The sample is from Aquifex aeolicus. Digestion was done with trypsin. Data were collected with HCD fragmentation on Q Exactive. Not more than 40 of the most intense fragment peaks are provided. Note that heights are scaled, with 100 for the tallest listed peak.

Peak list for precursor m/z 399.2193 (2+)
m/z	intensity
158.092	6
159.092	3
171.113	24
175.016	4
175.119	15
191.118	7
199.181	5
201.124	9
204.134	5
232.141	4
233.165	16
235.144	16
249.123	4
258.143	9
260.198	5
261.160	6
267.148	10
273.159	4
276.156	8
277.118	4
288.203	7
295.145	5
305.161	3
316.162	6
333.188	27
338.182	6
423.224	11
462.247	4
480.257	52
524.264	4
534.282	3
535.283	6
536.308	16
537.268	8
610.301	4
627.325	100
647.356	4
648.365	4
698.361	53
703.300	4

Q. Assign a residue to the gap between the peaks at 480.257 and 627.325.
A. Here the gap is 147.068, a match for phenylalanine (F) with its residue mass of 147.068.

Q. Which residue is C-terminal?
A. That is arginine (R).

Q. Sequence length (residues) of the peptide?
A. Residue count: 7.

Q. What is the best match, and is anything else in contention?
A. VAFFTGR
How sure: 99%

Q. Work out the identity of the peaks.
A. y1-NH3 (158.092); b2 (171.113); y1 (175.119); y2 (232.141); internal FT (249.123); internal FF-CO (267.148); internal FF (295.145); y5-H2O++ (305.161); y3-NH3 (316.162); y3 (333.188); y4-H2O (462.247); y4 (480.257); y5-NH3 (610.301); y5 (627.325); y6 (698.361)